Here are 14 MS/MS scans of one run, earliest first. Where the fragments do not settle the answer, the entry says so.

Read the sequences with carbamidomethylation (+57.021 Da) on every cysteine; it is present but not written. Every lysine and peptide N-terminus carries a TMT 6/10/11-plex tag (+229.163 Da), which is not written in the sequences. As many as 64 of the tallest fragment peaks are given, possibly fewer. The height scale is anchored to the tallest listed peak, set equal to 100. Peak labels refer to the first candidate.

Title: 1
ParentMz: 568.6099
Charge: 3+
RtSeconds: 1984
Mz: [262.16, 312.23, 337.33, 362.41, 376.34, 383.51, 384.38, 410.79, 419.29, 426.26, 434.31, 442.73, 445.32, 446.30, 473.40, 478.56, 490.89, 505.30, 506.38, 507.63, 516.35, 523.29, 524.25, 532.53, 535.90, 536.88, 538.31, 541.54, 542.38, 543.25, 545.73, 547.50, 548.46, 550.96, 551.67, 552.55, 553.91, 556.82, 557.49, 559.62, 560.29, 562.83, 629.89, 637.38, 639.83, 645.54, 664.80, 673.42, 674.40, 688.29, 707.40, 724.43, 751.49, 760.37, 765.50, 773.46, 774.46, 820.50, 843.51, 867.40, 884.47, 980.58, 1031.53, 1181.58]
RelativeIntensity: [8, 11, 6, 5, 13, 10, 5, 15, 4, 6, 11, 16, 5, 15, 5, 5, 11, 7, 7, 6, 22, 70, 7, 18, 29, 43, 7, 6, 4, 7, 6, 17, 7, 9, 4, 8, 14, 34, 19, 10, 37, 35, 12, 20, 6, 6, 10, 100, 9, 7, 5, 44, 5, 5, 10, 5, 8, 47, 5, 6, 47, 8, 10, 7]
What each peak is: 673.42 (b(4)) | 523.29 (y(4)) | 820.50 (b(5)) | 884.47 (y(7)) | 724.43 (y(6)) | 560.29 (b(3)) | 562.83 (prec-H2O^3) | 516.35 (y(8)^2) | 637.38 (y(5)) | 442.73 (y(7)^2) | 410.79 (b(5)^2) | 446.30 (b(2)) | 629.89 (y(10)^2) | 490.89 (b(6)^2) | 312.23 (y(2)) | 765.50 (b(11)^2) | 1031.53 (y(8)) | 674.40 (b(4)+i) | 980.58 (b(6)) | 262.16 (y(4)^2) | 524.25 (y(4)+i) | 506.38 (y(4)-NH3) | 1181.58 (b(8)) | 505.30 (y(4)-H2O) | 543.25 (b(3)-NH3) | 639.83 (b(9)^2) | 426.26 (y(3)) | 867.40 (y(7)-NH3) | 707.40 (y(6)-NH3)
Assignment: TN[Deamidated]NIFCSNPNHR [probable, 85%] / TNN[Deamidated]IFCSNPNHR [unlikely, 10%]
Too few site-determining ions to place the modification firmly.
Share of listed intensity explained: 63%
Backbone bonds with an ion: 10 of 11

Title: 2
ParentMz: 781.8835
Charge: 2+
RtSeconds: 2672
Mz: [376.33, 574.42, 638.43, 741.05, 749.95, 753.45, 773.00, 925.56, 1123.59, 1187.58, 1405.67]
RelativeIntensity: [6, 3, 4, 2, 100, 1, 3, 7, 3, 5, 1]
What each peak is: 925.56 (b(6)) | 376.33 (y(1)) | 1187.58 (b(8)) | 638.43 (y(3)) | 773.00 (prec-H2O^2)
Assignment: SLCYGDM[Oxidation]DK [probable, 85%] / something else [unlikely, 15%]
Share of listed intensity explained: 18%
Backbone bonds with an ion: 2 of 8
Termini: one end was not made by the enzyme

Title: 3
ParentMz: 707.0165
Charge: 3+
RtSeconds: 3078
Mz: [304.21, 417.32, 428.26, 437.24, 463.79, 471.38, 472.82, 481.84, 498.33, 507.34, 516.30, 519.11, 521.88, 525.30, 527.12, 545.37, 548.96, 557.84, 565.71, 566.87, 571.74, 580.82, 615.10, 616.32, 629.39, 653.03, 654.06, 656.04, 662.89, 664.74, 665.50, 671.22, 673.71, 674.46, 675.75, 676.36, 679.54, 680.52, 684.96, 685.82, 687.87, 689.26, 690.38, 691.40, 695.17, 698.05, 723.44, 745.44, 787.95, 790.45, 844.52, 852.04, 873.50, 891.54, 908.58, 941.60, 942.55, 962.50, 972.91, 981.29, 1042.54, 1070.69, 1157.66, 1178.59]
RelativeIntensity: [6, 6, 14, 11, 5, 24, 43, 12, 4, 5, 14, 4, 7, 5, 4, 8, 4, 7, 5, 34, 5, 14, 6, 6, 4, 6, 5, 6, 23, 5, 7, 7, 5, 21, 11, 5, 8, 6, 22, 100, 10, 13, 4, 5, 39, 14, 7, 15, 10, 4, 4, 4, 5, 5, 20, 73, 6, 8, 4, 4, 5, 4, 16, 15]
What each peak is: 941.60 (y(8)) | 471.38 (y(8)^2) | 674.46 (y(5)) | 908.58 (b(16)^2) | 1157.66 (y(10)) | 745.44 (y(6)) | 1178.59 (b(10)) | 580.82 (b(10)-H2O^2) | 481.84 (b(8)^2) | 687.87 (b(12)^2) | 787.95 (b(14)^2) | 545.37 (y(4)) | 962.50 (b(8)) | 723.44 (b(13)^2) | 665.50 (y(12)^2) | 521.88 (y(9)^2) | 304.21 (y(2)) | 616.32 (b(4)) | 417.32 (y(3)) | 615.10 (y(11)^2) | 942.55 (y(8)+i) | 1042.54 (y(9)) | 891.54 (b(7)) | 873.50 (b(7)-H2O) | 790.45 (b(6)) | 844.52 (y(7)) | 852.04 (b(15)^2) | 629.39 (b(11)-H2O^2)
Assignment: SPSDSSTAS[Formyl]TPVAEQIER [likely, 70%] / SPSDSSTAST[Formyl]PVAEQIER [unlikely, 20%]
Too few site-determining ions to place the modification firmly.

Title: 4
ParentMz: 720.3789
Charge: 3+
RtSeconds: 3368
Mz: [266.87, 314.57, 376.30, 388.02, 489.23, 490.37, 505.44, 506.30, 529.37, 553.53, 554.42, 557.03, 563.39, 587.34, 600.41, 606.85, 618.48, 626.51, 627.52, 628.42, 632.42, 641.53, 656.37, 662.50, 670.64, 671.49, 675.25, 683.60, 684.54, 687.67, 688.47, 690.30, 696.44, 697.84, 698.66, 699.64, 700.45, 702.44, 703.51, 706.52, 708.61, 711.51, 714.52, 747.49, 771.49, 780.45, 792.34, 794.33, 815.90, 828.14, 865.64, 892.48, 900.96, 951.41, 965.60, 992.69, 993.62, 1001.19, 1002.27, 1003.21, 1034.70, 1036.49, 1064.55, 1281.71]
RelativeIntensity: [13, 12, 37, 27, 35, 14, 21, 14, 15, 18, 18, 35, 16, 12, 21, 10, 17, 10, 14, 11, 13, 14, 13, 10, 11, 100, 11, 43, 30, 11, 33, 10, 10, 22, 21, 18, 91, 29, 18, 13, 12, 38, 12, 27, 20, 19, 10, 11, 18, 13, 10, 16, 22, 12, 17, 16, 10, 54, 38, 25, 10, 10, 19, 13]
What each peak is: 376.30 (y(1)) | 688.47 (b(4)) | 747.49 (y(4)) | 900.96 (y(14)^2) | 505.44 (y(2)) | 600.41 (y(3)-H2O) | 771.49 (b(12)^2) | 554.42 (b(8)-H2O^2) | 618.48 (y(3)) | 563.39 (b(8)^2) | 641.53 (b(10)-H2O^2) | 632.42 (y(9)^2) | 828.14 (b(13)^2) | 714.52 (prec-H2O^3) | 587.34 (b(3)) | 1034.70 (y(7)) | 606.85 (b(9)^2)
Assignment: EVETHAN[Deamidated]NSSIELEK [likely, 80%] / EVETHANN[Deamidated]SSIELEK [unlikely, 20%]
Too few site-determining ions to place the modification firmly.

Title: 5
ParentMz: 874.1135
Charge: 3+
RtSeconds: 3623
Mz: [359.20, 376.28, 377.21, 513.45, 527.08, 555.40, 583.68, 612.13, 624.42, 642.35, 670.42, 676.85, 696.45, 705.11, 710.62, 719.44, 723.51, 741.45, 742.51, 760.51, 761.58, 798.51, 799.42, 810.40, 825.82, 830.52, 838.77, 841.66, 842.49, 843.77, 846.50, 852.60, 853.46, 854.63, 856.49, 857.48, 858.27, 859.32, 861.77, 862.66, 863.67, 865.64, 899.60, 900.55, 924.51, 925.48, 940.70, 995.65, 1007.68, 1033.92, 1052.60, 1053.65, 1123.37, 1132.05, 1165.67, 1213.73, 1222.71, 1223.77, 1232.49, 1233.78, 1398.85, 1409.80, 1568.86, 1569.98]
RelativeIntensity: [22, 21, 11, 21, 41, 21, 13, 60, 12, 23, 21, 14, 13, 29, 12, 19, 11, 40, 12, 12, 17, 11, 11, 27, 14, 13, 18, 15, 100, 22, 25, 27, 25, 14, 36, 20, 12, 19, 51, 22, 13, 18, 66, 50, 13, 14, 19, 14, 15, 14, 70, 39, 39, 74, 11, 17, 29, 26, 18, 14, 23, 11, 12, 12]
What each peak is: 1132.05 (y(21)^2) | 1052.60 (y(8)) | 899.60 (b(7)) | 612.13 (y(10)^2) | 861.77 (y(15)^2) | 527.08 (y(8)^2) | 741.45 (b(5)) | 1053.65 (y(8)+i) | 1123.37 (b(21)^2) | 705.11 (y(12)^2) | 1222.71 (y(10)) | 852.60 (y(15)-H2O^2) | 1223.77 (y(10)+i) | 1398.85 (b(12)) | 642.35 (y(3) or b(4)) | 359.20 (b(1)) | 555.40 (b(3)) | 376.28 (y(1)) | 513.45 (y(2)) | 719.44 (b(13)-H2O^2) | 940.70 (y(17)^2) | 995.65 (y(7)) | 1033.92 (y(19)^2) | 924.51 (y(6)) | 742.51 (b(5)+i) | 1568.86 (b(14)) | 1569.98 (b(14)+i) | 760.51 (y(13)-H2O^2) | 624.42 (b(4)-H2O or y(3)-H2O) | 1165.67 (y(9)) | 798.51 (b(6)) | 723.51 (b(5)-H2O)
Assignment: EPVSVGTPSEGEGLGAD[Dehydrated]GQEHK [likely, 80%] / EPVSVGTPSEGEGLGADGQE[Dehydrated]HK [unlikely, 5%]
Too few site-determining ions to place the modification firmly.

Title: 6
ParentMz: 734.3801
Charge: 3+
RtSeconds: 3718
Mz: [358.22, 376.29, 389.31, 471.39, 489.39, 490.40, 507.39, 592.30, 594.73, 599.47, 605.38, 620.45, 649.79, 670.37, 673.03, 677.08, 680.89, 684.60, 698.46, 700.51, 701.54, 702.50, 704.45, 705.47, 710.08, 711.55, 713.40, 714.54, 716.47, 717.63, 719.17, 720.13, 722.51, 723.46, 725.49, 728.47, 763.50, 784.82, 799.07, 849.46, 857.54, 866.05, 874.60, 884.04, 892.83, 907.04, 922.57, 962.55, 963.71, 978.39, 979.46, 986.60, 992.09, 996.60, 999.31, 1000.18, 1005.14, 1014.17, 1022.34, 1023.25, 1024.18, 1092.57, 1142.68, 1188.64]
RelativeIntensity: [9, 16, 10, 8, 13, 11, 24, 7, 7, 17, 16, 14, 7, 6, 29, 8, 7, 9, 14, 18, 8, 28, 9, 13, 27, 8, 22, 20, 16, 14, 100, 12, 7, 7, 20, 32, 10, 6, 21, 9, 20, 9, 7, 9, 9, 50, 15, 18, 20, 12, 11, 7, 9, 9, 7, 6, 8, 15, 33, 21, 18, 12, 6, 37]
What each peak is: 907.04 (b(13)^2) | 1188.64 (y(10)) | 728.47 (b(4)) | 673.03 (y(11)^2) | 507.39 (b(6)^2) | 799.07 (b(11)^2) | 963.71 (b(14)^2) | 725.49 (b(10)-H2O^2) | 857.54 (b(5)) | 700.51 (a(4)) | 962.55 (y(8)) | 599.47 (b(3)) | 605.38 (y(5)) | 1014.17 (b(15)^2) | 922.57 (y(15)^2) | 620.45 (b(8)^2) | 389.31 (y(3)) | 358.22 (b(1)) | 866.05 (y(14)^2) | 996.60 (b(6)-NH3) | 849.46 (y(7)) | 1005.14 (b(15)-H2O^2) | 677.08 (b(9)^2) | 471.39 (b(2)) | 594.73 (y(10)^2)
Assignment: QLQEERPELS[Formyl]ESELTR [likely, 75%] / QLQEERPELSES[Formyl]ELTR [unlikely, 10%] / something else [unlikely, 15%]
Too few site-determining ions to place the modification firmly.

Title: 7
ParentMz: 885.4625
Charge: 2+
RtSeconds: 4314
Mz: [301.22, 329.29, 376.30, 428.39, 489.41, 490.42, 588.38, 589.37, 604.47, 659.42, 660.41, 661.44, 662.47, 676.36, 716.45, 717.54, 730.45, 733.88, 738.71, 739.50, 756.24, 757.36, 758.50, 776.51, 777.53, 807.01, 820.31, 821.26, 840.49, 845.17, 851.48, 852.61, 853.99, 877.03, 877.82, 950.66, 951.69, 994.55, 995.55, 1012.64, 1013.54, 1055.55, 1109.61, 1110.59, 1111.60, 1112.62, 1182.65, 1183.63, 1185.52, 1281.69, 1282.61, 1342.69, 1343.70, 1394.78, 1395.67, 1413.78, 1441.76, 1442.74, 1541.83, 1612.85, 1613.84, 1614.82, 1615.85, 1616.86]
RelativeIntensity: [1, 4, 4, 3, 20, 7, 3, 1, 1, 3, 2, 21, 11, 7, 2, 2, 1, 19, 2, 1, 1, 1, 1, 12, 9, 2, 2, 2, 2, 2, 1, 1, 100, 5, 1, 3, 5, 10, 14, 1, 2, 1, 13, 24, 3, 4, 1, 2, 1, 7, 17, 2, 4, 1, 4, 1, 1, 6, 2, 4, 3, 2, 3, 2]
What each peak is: 661.44 (y(4)) | 489.41 (y(2)) | 1109.61 (b(8)) | 776.51 (y(5)) | 662.47 (y(4)+i) | 994.55 (b(7)) | 490.42 (y(2)+i) | 1281.69 (b(10)) | 376.30 (y(1)) | 329.29 (b(1)) | 588.38 (b(3)) | 659.42 (b(4)) | 428.39 (b(2)) | 1342.69 (y(10)) | 716.45 (b(5)) | 589.37 (b(3)+i) | 604.47 (y(3))
Assignment: VVCAGYDN[Deamidated]GDIK [confident, 99%]
Share of listed intensity explained: 31%
Backbone bonds with an ion: 10 of 11

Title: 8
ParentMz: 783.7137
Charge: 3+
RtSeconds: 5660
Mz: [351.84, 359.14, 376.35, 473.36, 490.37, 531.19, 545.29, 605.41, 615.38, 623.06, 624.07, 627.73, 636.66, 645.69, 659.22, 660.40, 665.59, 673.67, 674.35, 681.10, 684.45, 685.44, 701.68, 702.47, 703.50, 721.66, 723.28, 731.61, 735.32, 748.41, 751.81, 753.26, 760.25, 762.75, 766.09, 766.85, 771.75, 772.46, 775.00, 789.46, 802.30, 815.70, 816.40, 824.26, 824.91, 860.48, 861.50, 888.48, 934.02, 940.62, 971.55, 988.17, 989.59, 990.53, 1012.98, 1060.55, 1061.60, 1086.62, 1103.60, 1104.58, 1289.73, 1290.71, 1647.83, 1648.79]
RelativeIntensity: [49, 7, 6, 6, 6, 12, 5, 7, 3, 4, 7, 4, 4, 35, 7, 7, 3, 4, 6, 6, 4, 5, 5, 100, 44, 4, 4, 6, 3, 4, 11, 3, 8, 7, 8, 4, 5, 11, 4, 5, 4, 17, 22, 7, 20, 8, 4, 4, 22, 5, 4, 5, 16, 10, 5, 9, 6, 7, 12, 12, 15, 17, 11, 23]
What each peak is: 702.47 (y(4)) | 351.84 (y(4)^2) | 703.50 (y(4)+i) | 645.69 (b(9)^2) | 815.70 (b(13)-H2O^2) | 989.59 (b(7)) | 1289.73 (b(9)) | 1103.60 (b(8)) | 531.19 (y(8)^2) | 1647.83 (b(13)) | 990.53 (b(7)+i) | 1060.55 (y(8)) | 860.48 (b(6)) | 760.25 (b(12)^2) | 624.07 (y(9)^2) | 660.40 (b(4)) | 605.41 (y(3)) | 1086.62 (b(8)-NH3) | 376.35 (y(1)) | 731.61 (b(11)^2) | 1061.60 (y(8)+i) | 681.10 (y(10)^2) | 473.36 (y(2)-NH3) | 490.37 (y(2)) | 789.46 (b(5)) | 685.44 (y(4)-NH3) | 861.50 (b(6)+i) | 971.55 (b(7)-H2O) | 888.48 (y(6)) | 684.45 (y(4)-H2O)
Assignment: SLTEEAENWGDGEPN[Deamidated]NK [probable, 90%] / SLTEEAENWGDGEPNN[Deamidated]K [unlikely, 10%]
Too few site-determining ions to place the modification firmly.
Share of listed intensity explained: 62%
Backbone bonds with an ion: 12 of 16

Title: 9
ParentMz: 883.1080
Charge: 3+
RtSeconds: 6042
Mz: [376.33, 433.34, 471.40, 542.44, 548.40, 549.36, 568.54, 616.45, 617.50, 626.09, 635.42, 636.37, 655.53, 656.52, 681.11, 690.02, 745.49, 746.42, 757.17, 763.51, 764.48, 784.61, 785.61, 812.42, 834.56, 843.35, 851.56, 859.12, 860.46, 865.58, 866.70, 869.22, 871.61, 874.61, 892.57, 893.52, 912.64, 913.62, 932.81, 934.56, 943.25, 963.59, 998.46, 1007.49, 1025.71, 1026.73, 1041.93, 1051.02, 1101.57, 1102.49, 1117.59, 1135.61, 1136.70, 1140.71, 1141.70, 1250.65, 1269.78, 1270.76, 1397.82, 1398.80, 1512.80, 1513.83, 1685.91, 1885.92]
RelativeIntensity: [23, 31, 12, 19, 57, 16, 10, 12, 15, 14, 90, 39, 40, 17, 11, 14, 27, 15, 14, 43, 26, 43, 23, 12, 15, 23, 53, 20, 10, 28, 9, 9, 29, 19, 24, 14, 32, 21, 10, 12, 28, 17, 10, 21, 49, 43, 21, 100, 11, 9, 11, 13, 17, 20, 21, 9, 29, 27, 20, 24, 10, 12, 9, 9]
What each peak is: 635.42 (y(4)) | 548.40 (y(3)) | 1025.71 (b(7)) | 784.61 (b(5)) | 763.51 (y(5)) | 655.53 (b(4)) | 636.37 (y(4)+i) | 912.64 (b(6)) | 433.34 (y(2)) | 1269.78 (b(9)) | 943.25 (b(15)^2) | 1270.76 (b(9)+i) | 745.49 (y(5)-H2O or y(12)-H2O^2) | 764.48 (y(5)+i) | 892.57 (y(6)) | 843.35 (b(13)^2) | 376.33 (y(1)) | 913.62 (b(6)+i) | 1140.71 (b(8)) | 1397.82 (b(10)) | 542.44 (b(3)) | 874.61 (y(6)-H2O) | 656.52 (b(4)+i) | 963.59 (y(7)) | 1136.70 (b(19)^2 or y(19)-H2O^2) | 549.36 (y(3)+i) | 893.52 (y(6)+i) | 690.02 (y(11)^2) | 757.17 (b(11)^2) | 626.09 (y(10)^2) | 1135.61 (y(9)) | 471.40 (b(2)) | 681.11 (y(11)-H2O^2) | 1117.59 (y(9)-H2O) | 1512.80 (b(11)) | 568.54 (y(9)^2) | 932.81 (y(15)^2) | 1250.65 (y(10))
Assignment: QLALEQLDEQDGDAEQSN[Deamidated]GK [probable, 95%] / QLALEQLDEQDGDAEQ[Deamidated]SNGK [unlikely, 5%]
Too few site-determining ions to place the modification firmly.
Share of listed intensity explained: 63%
Backbone bonds with an ion: 17 of 19

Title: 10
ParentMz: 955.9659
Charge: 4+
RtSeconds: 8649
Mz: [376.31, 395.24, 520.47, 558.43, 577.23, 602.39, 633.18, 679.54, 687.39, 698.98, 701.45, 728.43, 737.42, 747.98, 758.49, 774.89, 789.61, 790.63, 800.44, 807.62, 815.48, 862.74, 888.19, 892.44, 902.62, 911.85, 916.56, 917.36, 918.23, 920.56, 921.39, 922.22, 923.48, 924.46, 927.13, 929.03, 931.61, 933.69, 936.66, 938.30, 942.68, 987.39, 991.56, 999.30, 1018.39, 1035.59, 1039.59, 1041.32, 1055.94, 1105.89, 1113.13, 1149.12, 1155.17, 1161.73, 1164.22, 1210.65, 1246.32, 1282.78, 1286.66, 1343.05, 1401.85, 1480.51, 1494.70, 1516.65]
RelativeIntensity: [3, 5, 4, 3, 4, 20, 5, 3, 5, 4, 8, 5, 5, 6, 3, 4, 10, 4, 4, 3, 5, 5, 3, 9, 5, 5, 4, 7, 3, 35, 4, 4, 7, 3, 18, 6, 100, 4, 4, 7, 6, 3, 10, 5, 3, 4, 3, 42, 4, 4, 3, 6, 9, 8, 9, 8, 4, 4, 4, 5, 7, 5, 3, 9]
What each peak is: 931.61 (prec-H3PO4^4) | 1041.32 (b(28)-H3PO4^3) | 920.56 (b(15)^2) | 602.39 (y(3)) | 789.61 (b(13)-H2O^2) | 991.56 (y(16)^2) | 1164.22 (b(20)^2) | 1155.17 (b(20)-H2O^2) | 701.45 (b(11)^2) | 1210.65 (y(20)^2) | 1161.73 (y(20)-H3PO4^2) | 1401.85 (b(11)) | 728.43 (y(5)-H3PO4) | 815.48 (y(6)-H3PO4) | 698.98 (y(11)-H3PO4^2) | 916.56 (b(7)) | 520.47 (y(8)-H3PO4^2) | 1113.13 (y(19)-H3PO4^2) | 376.31 (y(1)) | 1039.59 (y(8)-H3PO4) | 1494.70 (y(11)) | 758.49 (b(5)) | 558.43 (b(3))
Assignment: NVDSLSAPHNHPPEDPFGSVPFISHSGS[Phospho]PEK [probable, 85%] / NVDSLSAPHNHPPEDPFGSVPFISHS[Phospho]GSPEK [unlikely, 5%]
Too few site-determining ions to place the modification firmly.
Share of listed intensity explained: 60%
Backbone bonds with an ion: 8 of 30

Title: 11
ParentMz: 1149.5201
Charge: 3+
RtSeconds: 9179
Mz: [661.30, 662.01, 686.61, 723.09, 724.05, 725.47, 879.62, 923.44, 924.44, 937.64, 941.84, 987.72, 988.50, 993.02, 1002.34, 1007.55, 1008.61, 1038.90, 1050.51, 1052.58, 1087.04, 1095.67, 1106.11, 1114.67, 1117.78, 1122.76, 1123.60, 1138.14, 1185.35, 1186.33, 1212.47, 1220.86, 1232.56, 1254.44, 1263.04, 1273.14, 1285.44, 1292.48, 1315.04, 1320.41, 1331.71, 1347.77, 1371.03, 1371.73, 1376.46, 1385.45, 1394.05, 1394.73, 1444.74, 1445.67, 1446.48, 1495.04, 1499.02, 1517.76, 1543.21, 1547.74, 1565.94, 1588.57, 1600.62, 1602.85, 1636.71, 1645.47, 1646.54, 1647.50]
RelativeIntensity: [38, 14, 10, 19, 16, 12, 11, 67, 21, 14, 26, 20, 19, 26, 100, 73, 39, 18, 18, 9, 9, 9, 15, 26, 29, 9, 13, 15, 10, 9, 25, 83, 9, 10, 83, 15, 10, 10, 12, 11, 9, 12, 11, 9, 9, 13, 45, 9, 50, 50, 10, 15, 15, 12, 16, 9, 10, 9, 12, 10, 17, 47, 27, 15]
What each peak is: nothing assigned
Assignment: no confident match

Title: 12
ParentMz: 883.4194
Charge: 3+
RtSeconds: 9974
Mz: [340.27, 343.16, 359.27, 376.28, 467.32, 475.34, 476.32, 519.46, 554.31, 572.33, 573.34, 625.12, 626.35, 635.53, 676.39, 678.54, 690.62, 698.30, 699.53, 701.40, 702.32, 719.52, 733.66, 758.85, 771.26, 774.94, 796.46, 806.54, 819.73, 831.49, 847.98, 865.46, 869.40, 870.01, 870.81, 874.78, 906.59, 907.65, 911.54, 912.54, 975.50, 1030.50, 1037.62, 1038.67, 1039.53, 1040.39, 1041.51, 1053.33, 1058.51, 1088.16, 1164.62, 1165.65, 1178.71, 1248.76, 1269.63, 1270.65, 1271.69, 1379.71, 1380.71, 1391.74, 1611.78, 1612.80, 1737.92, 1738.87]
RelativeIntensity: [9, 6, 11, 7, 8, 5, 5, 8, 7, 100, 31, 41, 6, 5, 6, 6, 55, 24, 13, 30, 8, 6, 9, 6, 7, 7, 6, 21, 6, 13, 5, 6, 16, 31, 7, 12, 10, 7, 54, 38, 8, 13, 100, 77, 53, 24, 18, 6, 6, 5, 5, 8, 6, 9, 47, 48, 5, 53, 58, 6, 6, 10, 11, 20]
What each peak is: 1037.62 (b(8)) | 572.33 (y(7)) | 1038.67 (b(8)+i) | 690.62 (b(12)^2) | 911.54 (y(12)) | 1379.71 (b(12)) | 1269.63 (y(16)) | 912.54 (y(12)+i) | 573.34 (y(7)+i) | 869.40 (b(16)^2) | 831.49 (b(6)-H2O) | 1737.92 (b(16)) | 906.59 (b(7)) | 1248.76 (b(11)) | 907.65 (b(7)+i) | 554.31 (y(7)-H2O) | 1611.78 (y(20)) | 1058.51 (y(13)) | 343.16 (b(1)) | 475.34 (y(6))
Assignment: LYQSAGGMPGGMPGGFPGGGAPPSGGAS [probable, 90%]
Share of listed intensity explained: 52%
Backbone bonds with an ion: 9 of 27
Termini: one end was not made by the enzyme

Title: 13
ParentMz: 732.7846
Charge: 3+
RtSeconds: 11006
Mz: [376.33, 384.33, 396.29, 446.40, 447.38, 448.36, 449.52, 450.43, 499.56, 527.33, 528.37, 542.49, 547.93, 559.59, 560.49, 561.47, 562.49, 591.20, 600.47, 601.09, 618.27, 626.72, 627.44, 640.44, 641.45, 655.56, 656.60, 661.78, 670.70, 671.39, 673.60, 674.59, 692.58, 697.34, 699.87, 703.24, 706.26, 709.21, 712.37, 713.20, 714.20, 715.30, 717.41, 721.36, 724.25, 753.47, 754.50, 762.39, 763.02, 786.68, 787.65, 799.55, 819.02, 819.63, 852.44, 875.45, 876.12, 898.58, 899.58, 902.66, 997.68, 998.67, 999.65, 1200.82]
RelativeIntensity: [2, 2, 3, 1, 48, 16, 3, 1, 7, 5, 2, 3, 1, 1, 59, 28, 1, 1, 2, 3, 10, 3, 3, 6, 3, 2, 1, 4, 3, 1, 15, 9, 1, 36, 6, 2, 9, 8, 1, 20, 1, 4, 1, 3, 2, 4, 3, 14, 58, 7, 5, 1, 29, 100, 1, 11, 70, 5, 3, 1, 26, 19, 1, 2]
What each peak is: 560.49 (y(3)) | 447.38 (y(2)) | 819.02 (b(14)^2) | 561.47 (y(3)+i) | 997.68 (b(7)) | 998.67 (b(7)+i) | 448.36 (y(2)+i) | 673.60 (y(4)) | 762.39 (b(13)^2) | 875.45 (b(15)^2 or y(15)-H2O^2) | 706.26 (b(12)^2) | 674.59 (y(4)+i) | 786.68 (y(5)) | 898.58 (b(6)) | 753.47 (b(13)-H2O^2) | 899.58 (b(6)+i) | 542.49 (y(3)-H2O) | 600.47 (y(10)^2)
Assignment: QAQIEVVPSASALIIKA [confident, 99%]
Share of listed intensity explained: 43%
Backbone bonds with an ion: 6 of 16
Termini: one end was not made by the enzyme

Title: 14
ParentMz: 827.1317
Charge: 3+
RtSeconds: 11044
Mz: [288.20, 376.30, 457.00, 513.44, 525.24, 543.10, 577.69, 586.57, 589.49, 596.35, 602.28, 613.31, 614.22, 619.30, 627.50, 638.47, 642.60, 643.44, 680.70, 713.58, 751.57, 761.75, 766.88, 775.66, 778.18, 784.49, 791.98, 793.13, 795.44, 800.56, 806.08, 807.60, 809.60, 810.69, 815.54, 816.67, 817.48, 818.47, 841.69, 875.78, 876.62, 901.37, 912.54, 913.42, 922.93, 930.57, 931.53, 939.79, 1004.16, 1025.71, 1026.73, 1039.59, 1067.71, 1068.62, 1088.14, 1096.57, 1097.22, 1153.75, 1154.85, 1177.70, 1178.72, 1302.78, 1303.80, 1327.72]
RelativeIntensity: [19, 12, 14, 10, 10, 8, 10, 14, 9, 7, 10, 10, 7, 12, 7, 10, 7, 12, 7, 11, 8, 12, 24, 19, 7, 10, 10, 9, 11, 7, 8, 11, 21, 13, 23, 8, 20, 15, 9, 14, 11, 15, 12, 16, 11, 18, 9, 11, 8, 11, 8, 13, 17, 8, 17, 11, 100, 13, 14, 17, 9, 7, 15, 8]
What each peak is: 817.48 (y(7)) | 288.20 (y(2)) | 775.66 (b(13)^2 or y(14)-H2O^2) | 930.57 (y(8)) | 1067.71 (y(9)) | 875.78 (b(15)^2) | 1153.75 (b(9)) | 912.54 (b(7) or y(8)-H2O) | 1025.71 (b(8)) | 1096.57 (b(19)^2) | 713.58 (b(5)) | 939.79 (b(16)^2) | 784.49 (y(14)^2) | 513.44 (b(3)) | 613.31 (y(11)^2) | 602.28 (y(5)) | 931.53 (y(8)+i) | 841.69 (b(6)) | 1026.73 (b(8)+i) | 1068.62 (y(9)+i) | 800.56 (y(7)-NH3) | 596.35 (b(4)-H2O)
Assignment: VLATVQALQTASHLSQQADLR [confident, 99%]
Share of listed intensity explained: 31%
Backbone bonds with an ion: 13 of 20
Termini: one end was not made by the enzyme

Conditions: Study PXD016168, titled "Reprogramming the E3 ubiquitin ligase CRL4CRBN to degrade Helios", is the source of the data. Sample from Homo sapiens. Recorded for this sample: run type: fraction series; strain: Jurkat; material: cells; health: T-cell acute lymphoblastic leukemia cell line; time: 4 hours; tmt channels: vehicle (DMSO) x3, ALV1 1 µM, ALV2 1 µM; fraction: 14. Proteins were digested with trypsin. Acquired on Orbitrap Fusion Lumos with CID. MS2 resolution: low (0.5 m/z tolerance).